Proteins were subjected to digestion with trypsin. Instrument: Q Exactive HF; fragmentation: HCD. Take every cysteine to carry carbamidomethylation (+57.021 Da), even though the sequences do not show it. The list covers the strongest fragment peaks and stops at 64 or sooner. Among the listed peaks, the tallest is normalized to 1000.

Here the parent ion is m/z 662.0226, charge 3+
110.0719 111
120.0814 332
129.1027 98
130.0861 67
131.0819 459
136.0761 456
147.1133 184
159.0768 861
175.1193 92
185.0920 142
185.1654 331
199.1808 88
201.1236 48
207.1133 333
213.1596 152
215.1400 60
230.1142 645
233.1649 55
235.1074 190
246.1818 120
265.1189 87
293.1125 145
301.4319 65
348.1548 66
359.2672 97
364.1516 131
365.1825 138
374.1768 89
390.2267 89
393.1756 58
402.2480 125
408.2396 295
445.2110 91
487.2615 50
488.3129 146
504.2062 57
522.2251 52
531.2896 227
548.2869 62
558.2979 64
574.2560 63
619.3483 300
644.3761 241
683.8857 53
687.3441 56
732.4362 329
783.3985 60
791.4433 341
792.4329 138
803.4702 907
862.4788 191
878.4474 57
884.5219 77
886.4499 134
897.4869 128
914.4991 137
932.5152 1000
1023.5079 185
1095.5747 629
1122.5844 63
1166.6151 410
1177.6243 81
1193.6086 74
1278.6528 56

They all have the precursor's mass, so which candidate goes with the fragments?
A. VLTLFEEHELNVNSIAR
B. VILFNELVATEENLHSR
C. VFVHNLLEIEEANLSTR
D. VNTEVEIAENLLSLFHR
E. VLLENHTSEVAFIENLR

E, which is VLLENHTSEVAFIENLR. Per candidate, the matched b and y ions number 3 for A, 3 for B, 1 for C, 1 for D and 13 for E.

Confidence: 99%
Explained peaks:
imm(H)	110.0719
imm(F)	120.0814
y(1)	175.1193
a(2)	185.1654
b(2)	213.1596
y(3)	402.2480
y(4)	531.2896
y(5)	644.3761
b(14)-NH3++	783.3985
y(6)	791.4433
y(7)	862.4788
y(15)++	886.4499
b(9)	1023.5079
b(10)	1122.5844
y(10)	1177.6243
b(11)	1193.6086
y(11)	1278.6528